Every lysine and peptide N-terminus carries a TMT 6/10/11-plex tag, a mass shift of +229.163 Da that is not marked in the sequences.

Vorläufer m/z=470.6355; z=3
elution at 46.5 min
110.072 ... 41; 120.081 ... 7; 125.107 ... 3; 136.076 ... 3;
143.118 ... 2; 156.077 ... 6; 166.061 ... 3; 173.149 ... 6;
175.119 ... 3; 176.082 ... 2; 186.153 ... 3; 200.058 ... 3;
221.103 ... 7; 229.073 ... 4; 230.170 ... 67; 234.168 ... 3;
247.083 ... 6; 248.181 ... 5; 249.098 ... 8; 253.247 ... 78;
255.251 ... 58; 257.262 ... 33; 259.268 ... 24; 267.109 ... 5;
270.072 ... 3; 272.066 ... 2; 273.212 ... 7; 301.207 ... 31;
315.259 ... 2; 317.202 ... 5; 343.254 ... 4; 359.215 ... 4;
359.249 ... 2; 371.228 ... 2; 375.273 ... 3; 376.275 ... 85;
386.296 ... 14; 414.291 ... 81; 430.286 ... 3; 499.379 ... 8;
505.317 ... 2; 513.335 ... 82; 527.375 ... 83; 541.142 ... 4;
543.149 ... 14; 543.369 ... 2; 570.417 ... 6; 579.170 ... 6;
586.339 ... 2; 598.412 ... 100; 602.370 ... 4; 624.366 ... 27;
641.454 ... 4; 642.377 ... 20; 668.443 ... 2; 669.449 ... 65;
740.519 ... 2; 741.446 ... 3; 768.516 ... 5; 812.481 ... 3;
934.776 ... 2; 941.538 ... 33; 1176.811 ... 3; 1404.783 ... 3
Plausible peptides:
1. ALIAAVEHK - 99%
Error: +2.8 ppm
Explained intensity: 68%
Cleavages seen: 8 of 8
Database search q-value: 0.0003
Observed mass: 1408.885 Da
Order not fixed by the main ion series: none
Peaks accounted for: 376.275 y1 +K | 513.335 y2 +H | 642.377 y3 +E | 741.446 y4 +V | 371.228 y4 2+ | 812.481 y5 +A | 301.207 b1 +A | 414.291 b2 +L | 527.375 b3 +I | 598.412 b4 +A | 669.449 b5 +A | 768.516 b6 +V | 359.249 y1-NH3 | 624.366 y3-H2O | 273.212 a1 | 386.296 a2 | 499.379 a3 | 570.417 a4 | 641.454 a5 | 740.519 a6 | 249.098 EH-H2O internal | 267.109 EH internal | 110.072 imm H | 230.170 cleaved tag

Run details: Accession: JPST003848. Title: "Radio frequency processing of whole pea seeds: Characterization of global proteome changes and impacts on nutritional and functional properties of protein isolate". Sampled organism(s): Lathyrus oleraceus subsp. oleraceus. Sample conditions: material: seed protein isolate. Enzyme used for proteolysis: trypsin. Recorded on Q Exactive.